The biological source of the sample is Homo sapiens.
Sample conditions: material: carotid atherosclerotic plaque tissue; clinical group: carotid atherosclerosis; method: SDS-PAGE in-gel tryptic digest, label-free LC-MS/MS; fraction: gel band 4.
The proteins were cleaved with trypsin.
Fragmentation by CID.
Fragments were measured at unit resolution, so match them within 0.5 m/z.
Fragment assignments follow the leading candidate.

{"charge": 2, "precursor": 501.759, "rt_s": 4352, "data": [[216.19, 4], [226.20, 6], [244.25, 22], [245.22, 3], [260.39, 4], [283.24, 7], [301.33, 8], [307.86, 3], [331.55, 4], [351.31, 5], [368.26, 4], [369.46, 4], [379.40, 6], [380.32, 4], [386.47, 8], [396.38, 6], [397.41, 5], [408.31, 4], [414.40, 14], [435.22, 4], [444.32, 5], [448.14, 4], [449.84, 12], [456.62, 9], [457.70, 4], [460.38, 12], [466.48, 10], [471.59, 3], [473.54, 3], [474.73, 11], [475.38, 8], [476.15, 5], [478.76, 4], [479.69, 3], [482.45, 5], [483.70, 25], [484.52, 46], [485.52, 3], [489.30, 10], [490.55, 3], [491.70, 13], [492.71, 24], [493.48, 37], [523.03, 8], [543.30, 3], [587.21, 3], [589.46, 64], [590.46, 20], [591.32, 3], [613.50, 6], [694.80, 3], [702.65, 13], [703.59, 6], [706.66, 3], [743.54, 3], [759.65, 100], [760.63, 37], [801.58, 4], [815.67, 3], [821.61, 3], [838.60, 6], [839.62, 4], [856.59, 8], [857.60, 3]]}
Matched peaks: 283.24: b2-H2O; 301.33: b2; 386.47: a3; 396.38: b3-H2O; 414.40: b3; 460.38: y3; 492.71: parent-H2O++; 589.46: y4; 590.46: y4 iso1; 702.65: y5; 703.59: y5 iso1; 821.61: y6-H2O
Candidate peptides:
#1 YHLEERR (very likely, 95%)
Modified residues: none | Formula: C43H67N15O13 | Calculated mass: 1001.5043 Da | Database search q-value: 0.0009